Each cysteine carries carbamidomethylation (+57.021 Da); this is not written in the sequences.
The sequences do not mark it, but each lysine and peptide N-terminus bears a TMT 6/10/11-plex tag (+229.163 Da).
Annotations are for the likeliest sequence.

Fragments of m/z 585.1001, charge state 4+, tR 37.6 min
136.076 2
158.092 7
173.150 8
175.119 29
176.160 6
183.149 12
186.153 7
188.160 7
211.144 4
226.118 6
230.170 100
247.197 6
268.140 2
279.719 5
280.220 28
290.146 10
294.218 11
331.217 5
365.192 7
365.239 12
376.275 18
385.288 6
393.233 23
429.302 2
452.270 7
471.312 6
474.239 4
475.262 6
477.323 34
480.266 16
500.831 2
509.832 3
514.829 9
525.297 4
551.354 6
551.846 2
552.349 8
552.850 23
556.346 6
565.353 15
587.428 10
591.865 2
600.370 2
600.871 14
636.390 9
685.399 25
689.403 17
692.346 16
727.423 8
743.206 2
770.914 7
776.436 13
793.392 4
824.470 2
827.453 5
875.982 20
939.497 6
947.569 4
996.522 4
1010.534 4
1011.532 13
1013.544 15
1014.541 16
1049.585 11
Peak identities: 158.092: y1-NH3, 175.119: y1, 230.170: cleaved tag, 294.218: b1++, 471.312: b5++, 475.262: y4, 514.829: b6++, 525.297: y9-NH3++, 556.346: b7-H2O++, 565.353: b7++, 587.428: b1, 591.865: b8-H2O++, 600.871: b8++, 636.390: b9++, 685.399: y6, 770.914: y15++, 824.470: y7-NH3, 827.453: y16++, 875.982: y17++, 1049.585: y9-NH3
Rank 1: KPLGSSTAAPQRPIATQR
Confidence in the match: 99%
Elemental formula: C96[13C]8H179N29[15N]2O29
Calculated mass: 2336.3694 Da
Precursor error: +0.8 ppm
Cleavages seen: 11 of 17
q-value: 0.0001
From protein: Microtubule-associated protein RP/EB family member 1 (Mapre1, Q61166)
Residues: 151-168
Organism: Mus musculus

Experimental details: Material from Mus musculus was analysed. Experimental condition: material: liver. The digestion used trypsin. Spectra were acquired on Q Exactive HF.